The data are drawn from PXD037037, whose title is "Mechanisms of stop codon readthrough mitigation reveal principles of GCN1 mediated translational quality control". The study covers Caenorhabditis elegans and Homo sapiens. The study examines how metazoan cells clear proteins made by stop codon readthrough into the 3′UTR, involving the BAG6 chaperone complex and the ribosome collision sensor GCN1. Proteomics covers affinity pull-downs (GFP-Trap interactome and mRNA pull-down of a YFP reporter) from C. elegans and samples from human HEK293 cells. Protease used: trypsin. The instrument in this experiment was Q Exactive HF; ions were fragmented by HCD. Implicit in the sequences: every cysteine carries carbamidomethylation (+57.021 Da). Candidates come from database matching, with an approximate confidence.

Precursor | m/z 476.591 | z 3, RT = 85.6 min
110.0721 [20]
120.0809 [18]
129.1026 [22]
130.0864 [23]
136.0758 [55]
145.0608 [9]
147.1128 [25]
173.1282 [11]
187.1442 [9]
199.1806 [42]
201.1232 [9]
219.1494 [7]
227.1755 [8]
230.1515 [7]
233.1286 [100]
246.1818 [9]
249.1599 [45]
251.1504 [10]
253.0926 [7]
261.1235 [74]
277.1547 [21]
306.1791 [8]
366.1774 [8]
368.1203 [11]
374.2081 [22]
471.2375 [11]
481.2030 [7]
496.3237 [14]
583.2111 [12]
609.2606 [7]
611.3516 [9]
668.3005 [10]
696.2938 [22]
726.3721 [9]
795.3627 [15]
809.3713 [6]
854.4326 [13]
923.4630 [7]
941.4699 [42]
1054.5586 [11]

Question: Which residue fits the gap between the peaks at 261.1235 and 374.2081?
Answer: The gap equals 113.0846 and corresponds to leucine or isoleucine (L/I), which has a residue mass of 113.0841.

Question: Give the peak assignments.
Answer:
ion	m/z
y1	147.1128
y2	246.1818
y4	496.3237
y5	611.3516
y5^2+	306.1791
y6	726.3721
y8	854.4326
y9	941.4699
y9^2+	471.2375
y10	1054.5586
b2	261.1235
b3	374.2081
y1-H2O	129.1026
y1-NH3	130.0864
y9-H2O	923.4630
a2	233.1286
internal-SG	145.0608
internal-IS-CO	173.1282
internal-II-CO	199.1806
internal-IS	201.1232
internal-II	227.1755
internal-YI-CO	249.1599
internal-HL	251.1504
internal-DH	253.0926
internal-YI	277.1547
internal-DHL	366.1774
internal-DDH	368.1203
internal-DDHL	481.2030
immonium H	110.0721
immonium Y	136.0758

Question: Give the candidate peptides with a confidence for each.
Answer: PYIISGADDHLVK
Certainty: near certain